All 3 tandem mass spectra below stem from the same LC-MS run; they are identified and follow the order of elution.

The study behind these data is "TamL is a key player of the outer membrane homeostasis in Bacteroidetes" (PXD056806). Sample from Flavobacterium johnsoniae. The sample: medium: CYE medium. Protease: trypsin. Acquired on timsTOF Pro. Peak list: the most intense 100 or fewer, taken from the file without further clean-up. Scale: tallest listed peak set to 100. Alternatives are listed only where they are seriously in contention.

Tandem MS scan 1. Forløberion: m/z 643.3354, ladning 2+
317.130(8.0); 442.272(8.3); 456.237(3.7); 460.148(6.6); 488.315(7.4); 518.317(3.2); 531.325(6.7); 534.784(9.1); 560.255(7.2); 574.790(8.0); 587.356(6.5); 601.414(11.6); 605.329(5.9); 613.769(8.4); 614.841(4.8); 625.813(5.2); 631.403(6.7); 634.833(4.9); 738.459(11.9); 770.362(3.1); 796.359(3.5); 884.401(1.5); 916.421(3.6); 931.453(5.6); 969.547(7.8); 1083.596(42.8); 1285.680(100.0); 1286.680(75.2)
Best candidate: AMNSGSHLTVLR
Match probability: 90%
Also possible: none
Matched intensity: 25%
Bonds covered: 5 of 11
Marked peaks:
317.130: b3
488.315: y4
601.414: y5
634.833: p-NH3^2
738.459: y6
969.547: y9
1083.596: y10

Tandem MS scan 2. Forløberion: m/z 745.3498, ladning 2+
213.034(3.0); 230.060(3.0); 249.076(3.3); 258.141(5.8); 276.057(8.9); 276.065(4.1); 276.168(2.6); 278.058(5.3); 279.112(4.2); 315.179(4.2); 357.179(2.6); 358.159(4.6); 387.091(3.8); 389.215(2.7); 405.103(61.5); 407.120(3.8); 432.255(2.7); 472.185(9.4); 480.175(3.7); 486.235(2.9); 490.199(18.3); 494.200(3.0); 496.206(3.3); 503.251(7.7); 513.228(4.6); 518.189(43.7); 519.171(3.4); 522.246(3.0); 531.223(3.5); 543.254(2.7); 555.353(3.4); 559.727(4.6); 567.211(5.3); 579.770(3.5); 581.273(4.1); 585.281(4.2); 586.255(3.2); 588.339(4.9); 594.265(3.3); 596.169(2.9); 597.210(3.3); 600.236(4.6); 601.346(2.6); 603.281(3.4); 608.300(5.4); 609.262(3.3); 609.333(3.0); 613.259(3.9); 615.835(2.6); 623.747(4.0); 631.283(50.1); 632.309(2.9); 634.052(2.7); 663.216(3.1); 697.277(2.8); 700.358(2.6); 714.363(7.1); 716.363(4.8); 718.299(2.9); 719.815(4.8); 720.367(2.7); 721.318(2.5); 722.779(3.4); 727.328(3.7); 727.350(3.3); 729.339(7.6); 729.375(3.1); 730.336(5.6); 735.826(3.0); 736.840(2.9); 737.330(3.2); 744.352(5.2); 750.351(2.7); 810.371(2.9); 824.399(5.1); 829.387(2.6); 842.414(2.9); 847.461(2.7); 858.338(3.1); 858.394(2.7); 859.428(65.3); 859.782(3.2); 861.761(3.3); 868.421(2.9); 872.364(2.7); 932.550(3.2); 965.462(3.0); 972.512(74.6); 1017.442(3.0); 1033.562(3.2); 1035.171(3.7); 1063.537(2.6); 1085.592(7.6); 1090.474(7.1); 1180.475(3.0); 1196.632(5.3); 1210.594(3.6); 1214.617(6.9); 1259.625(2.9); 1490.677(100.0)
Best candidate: C[Carbamidomethyl]DEILLNENNQK
Match probability: 99%
Also possible: none
Matched intensity: 50%
Bonds covered: 7 of 11
Marked peaks:
258.141: y2-NH3
276.065: b2
357.179: internal LNE
358.159: internal DEI
387.091: b3-H2O
389.215: y3
405.103: b3
486.235: y4-NH3
490.199: a4
503.251: y4
518.189: b4
603.281: a5
613.259: b5-H2O
631.283: b5
632.309: y5
736.840: p-NH3^2
842.414: y7-NH3
858.394: b7
859.428: y7
972.512: y8
1085.592: y9
1196.632: y10-H2O
1214.617: y10

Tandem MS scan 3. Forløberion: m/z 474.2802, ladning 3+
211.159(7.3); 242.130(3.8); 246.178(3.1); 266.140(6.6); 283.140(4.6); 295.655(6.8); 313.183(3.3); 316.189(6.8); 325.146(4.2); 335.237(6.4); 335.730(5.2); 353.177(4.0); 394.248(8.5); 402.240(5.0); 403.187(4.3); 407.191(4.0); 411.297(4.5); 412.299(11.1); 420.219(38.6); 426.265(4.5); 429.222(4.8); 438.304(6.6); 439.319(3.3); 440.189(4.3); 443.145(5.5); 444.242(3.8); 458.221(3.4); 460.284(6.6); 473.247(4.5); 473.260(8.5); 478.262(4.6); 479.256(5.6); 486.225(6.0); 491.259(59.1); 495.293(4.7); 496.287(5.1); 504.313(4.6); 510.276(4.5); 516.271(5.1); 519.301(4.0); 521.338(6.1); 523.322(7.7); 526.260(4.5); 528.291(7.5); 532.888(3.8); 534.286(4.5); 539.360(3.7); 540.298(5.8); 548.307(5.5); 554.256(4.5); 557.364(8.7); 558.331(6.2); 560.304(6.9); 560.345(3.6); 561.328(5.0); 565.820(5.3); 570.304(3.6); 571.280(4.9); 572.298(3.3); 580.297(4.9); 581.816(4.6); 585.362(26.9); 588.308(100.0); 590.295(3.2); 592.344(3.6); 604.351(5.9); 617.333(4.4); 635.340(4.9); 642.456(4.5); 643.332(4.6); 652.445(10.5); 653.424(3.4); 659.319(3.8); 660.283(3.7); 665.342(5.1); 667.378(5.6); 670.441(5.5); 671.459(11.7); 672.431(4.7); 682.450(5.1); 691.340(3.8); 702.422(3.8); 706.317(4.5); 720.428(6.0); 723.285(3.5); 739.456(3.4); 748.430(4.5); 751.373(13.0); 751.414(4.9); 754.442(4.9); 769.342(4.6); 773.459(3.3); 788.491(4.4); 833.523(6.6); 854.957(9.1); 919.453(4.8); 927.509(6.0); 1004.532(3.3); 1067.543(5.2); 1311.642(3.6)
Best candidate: IKLTLTYPASTGR
Match probability: 90%
Also possible: none
Matched intensity: 38%
Bonds covered: 4 of 12
Marked peaks:
316.189: internal TLT
335.730: b6^2
403.187: y4-NH3
420.219: y4
438.304: b4-H2O
491.259: y5
570.304: y6-H2O
571.280: y6-NH3
581.816: y11-NH3^2
588.308: y6
642.456: a6
652.445: b6-H2O
653.424: b6-NH3
670.441: b6
751.373: y7
833.523: b7